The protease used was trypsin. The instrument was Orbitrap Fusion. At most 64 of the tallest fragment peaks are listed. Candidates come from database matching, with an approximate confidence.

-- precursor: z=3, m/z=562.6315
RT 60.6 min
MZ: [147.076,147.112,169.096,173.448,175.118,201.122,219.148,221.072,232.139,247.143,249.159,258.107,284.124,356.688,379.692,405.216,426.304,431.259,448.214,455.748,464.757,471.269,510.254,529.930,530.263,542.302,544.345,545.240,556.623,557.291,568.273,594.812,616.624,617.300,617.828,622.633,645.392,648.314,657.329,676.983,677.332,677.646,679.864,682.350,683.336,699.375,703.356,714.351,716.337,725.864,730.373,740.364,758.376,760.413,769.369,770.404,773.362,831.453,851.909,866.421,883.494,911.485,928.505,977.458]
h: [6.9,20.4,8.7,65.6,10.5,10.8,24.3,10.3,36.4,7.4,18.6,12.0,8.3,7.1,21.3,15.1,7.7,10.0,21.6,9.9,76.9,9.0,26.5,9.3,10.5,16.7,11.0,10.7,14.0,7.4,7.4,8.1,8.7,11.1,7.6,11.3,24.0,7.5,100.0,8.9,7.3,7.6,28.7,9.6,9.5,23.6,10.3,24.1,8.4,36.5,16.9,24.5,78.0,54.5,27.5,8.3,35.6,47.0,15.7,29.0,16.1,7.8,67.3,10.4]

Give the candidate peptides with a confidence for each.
{"VRTNADTPADTLNAVK": 0.99}

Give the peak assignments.
147.112 → y1
431.259 → y4
544.345 → y5
645.392 → y6
760.413 → y7
831.453 → y8
928.505 → y9
464.757 → y9^2
471.269 → b4
542.302 → b5
657.329 → b6
758.376 → b7
379.692 → b7^2
911.485 → y9-NH3
455.748 → y9-H2O^2
740.364 → b7-H2O
556.623 → precursor-H2O^3
169.096 → int(PA)
284.124 → int(PAD)

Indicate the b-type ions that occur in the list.
b4, b5, b6 and b7.

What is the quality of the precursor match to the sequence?
Error in ppm: -1.0 (calculated m/z 562.6321).